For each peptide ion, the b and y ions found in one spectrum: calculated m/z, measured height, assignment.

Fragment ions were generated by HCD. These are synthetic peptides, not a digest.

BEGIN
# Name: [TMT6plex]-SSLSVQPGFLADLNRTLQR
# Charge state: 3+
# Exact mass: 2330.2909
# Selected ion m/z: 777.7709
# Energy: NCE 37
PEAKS
175.1190 <65> [y1]
317.2022 <18> [b1]
404.2343 <18> [b2]
416.2616 <6> [y3]
450.7723 <100> [y7^2+]
517.3184 <35> [b3]
543.8044 <6> [y9^2+]
604.3503 <76> [b4]
702.3913 <12> [y12^2+]
703.4188 <59> [b5]
750.9177 <29> [y13^2+]
831.4774 <88> [b6]
864.4812 <12> [y15^2+]
900.5374 <12> [y7]
907.9972 <24> [y16^2+]
964.5392 <12> [y17^2+]
985.5516 <12> [b8]
1008.0552 <12> [y18^2+]
1079.0969 <18> [b18^2+]
END

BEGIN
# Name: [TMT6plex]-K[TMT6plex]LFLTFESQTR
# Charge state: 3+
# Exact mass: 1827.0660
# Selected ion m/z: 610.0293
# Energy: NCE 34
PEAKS
175.1190 <32> [y1]
276.1666 <6> [y2]
294.2177 <36> [b1^2+]
350.7597 <52> [b2^2+]
404.2252 <2> [y3]
424.2939 <100> [b3^2+]
480.8360 <66> [b4^2+]
491.2572 <36> [y4]
531.3598 <50> [b5^2+]
587.4281 <3> [b1]
604.8940 <29> [b6^2+]
620.2998 <17> [y5]
669.4153 <58> [b7^2+]
700.5121 <2> [b2]
712.9313 <15> [b8^2+]
767.3682 <17> [y6]
776.9606 <10> [b9^2+]
827.4844 <10> [b10^2+]
847.5806 <2> [b3]
868.4159 <28> [y7]
981.5000 <15> [y8]
1128.5684 <10> [y9]
1241.6525 <6> [y10]
END

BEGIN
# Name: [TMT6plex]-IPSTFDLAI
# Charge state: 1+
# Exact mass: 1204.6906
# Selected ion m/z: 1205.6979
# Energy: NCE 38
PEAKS
203.1390 <1> [y2]
343.2543 <100> [b1]
440.3070 <5> [b2]
527.3391 <9> [b3]
628.3867 <9> [b4]
775.4551 <2> [b5]
863.4509 <2> [y8]
890.4821 <32> [b6]
1003.5662 <4> [b7]
1074.6033 <2> [b8]
END

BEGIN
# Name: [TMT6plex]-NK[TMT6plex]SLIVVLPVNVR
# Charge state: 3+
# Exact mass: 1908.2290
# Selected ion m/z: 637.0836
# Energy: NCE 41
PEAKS
175.1190 <27> [y1]
274.1874 <5> [y2]
292.6794 <5> [y5^2+]
344.2131 <7> [b1]
351.2392 <9> [b2^2+]
388.2303 <4> [y3]
394.7552 <32> [b3^2+]
451.2972 <88> [b4^2+]
487.2987 <3> [y4]
507.8392 <90> [b5^2+]
557.3734 <100> [b6^2+]
584.3515 <56> [y5]
606.9077 <56> [b7^2+]
663.4497 <19> [b8^2+]
697.4355 <26> [y6]
783.5189 <4> [y12^2+]
788.5031 <5> [b3]
796.5040 <32> [y7]
895.5724 <31> [y8]
901.5871 <6> [b4]
1008.6564 <14> [y9]
1014.6712 <6> [b5]
1113.7396 <5> [b6]
1121.7405 <3> [y10]
1208.7725 <4> [y11]
1212.8080 <4> [b7]
END

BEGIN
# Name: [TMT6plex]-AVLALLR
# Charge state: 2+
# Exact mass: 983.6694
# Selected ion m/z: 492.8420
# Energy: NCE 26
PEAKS
175.1190 <100> [y1]
288.2030 <3> [y2]
301.2073 <17> [b1]
400.2757 <13> [b2]
401.2871 <10> [y3]
472.3242 <9> [y4]
513.3598 <13> [b3]
584.3969 <42> [b4]
585.4083 <28> [y5]
684.4767 <18> [y6]
697.4810 <89> [b5]
810.5651 <57> [b6]
END

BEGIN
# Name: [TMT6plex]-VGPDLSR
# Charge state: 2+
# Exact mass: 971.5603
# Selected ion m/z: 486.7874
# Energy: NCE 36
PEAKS
175.1190 <40> [y1]
262.1510 <4> [y2]
329.2386 <22> [b1]
375.2350 <71> [y3]
386.2601 <13> [b2]
483.3128 <1> [b3]
490.2620 <1> [y4]
587.3148 <5> [y5]
598.3398 <100> [b4]
644.3362 <30> [y6]
711.4238 <18> [b5]
798.4559 <16> [b6]
END

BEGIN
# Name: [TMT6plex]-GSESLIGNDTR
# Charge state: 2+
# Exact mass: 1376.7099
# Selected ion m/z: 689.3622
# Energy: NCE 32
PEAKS
175.1190 <8> [y1]
276.1666 <100> [y2]
287.1917 <3> [b1]
374.2237 <2> [b2]
503.2663 <7> [b3]
562.2579 <2> [y5]
590.2983 <6> [b4]
703.3824 <13> [b5]
816.4664 <9> [b6]
873.4879 <2> [b7]
875.4581 <3> [y8]
987.5308 <2> [b8]
1091.5327 <1> [y10]
1102.5577 <26> [b9]
1203.6055 <2> [b10]
END